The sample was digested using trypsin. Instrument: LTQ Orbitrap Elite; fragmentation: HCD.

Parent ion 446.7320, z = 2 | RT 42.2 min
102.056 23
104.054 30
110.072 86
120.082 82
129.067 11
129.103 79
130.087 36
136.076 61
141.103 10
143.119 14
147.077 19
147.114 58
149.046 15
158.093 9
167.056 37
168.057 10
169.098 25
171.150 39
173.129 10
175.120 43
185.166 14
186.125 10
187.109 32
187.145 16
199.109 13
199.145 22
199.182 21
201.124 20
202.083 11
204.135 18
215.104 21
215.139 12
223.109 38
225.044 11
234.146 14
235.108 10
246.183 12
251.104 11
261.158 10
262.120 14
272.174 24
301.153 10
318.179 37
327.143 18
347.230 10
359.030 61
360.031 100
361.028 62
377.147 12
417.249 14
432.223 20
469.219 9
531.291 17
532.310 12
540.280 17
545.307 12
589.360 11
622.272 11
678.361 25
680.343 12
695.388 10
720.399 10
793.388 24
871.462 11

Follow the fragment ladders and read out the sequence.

In neutral form, the 2+ precursor at m/z 446.7320 has a mass of 891.449 Da.

y series, C-terminal residue first, counted from water plus a proton (19.018):
y1 147.114: +128.096 = K
y2 204.135: +57.021 = G
y3 318.179: +114.044 = N
y4 417.249: +99.070 = V
y5 531.291: +114.042 = N
y6 678.361: +147.070 = F
y7 793.388: +115.027 = D
Between the last y ion and the whole peptide (MH+): 99.07 = V

The match is VDFNVNGK (calculated mass 891.445 Da).

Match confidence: secure, 99%
Identified fragments:
120.082 → Imm-F
129.103 → y1-H2O
130.087 → y1-NH3
147.114 → y1
186.125 → y2-H2O
187.109 → a2
204.135 → y2
215.104 → b2
301.153 → y3-NH3
318.179 → y3
377.147 → DFN internal
417.249 → y4
531.291 → y5
678.361 → y6
793.388 → y7